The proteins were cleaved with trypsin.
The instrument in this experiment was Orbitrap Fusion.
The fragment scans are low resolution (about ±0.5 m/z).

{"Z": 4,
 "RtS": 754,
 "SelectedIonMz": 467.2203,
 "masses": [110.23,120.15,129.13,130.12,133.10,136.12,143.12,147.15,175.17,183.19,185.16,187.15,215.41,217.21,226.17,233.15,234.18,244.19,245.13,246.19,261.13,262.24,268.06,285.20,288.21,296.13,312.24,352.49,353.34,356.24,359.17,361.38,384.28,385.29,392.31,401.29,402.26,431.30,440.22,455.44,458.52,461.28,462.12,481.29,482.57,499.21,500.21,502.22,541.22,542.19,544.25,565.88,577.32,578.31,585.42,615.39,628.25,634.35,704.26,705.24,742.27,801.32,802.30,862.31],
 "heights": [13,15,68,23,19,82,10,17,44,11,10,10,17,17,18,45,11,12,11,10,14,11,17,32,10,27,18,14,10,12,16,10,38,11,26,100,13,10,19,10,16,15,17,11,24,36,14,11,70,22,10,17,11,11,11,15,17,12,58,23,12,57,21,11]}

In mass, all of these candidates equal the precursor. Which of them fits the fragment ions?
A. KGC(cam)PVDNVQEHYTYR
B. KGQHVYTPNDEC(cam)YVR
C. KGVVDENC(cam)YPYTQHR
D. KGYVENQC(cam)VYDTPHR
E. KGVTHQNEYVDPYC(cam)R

KGVVDENC(cam)YPYTQHR, listed as C.

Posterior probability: 0.99
Matched peaks: 136.12 = immonium Y; 143.12 = b3^2; 175.17 = y1; 285.20 = b3; 312.24 = y2; 356.24 = a4; 384.28 = b4; 385.29 = b4 13C; 401.29 = y6^2; 440.22 = y3; 499.21 = b5; 500.21 = b5 13C; 541.22 = y4; 542.19 = y4 13C; 628.25 = b6; 704.26 = y5; 705.24 = y5 13C; 742.27 = b7 or y11^2; 801.32 = y6; 802.30 = y6 13C